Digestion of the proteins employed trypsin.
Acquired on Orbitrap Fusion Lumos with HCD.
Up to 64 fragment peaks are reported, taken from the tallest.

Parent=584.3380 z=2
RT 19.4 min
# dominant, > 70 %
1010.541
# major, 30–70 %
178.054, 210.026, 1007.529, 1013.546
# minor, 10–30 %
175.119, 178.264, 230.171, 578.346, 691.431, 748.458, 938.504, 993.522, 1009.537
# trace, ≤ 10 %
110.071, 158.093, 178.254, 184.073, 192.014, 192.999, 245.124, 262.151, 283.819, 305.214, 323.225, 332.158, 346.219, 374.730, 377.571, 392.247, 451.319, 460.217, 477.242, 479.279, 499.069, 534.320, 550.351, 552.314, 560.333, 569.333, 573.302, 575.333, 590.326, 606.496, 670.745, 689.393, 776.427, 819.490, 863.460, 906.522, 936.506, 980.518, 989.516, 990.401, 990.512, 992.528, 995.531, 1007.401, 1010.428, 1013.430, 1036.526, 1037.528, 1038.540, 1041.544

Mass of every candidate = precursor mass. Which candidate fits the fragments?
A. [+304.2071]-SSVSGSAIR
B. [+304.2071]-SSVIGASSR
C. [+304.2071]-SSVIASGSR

[+304.2071]-SSVIGASSR, listed as B. Matched b and y ion counts: 7 for A, 13 for B and 11 for C.

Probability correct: 0.99
Ion assignments: 158.093 y1-NH3; 175.119 y1; 245.124 y2-NH3; 262.151 y2; 305.214 whole tag; 332.158 y3-NH3; 392.247 b1; 460.217 y5-NH3; 477.242 y5; 479.279 b2; 550.351 a3; 560.333 b3-H2O; 573.302 y6-NH3; 575.333 parent-H2O++; 578.346 b3; 590.326 y6; 689.393 y7; 691.431 b4; 748.458 b5; 776.427 y8; 819.490 b6; 906.522 b7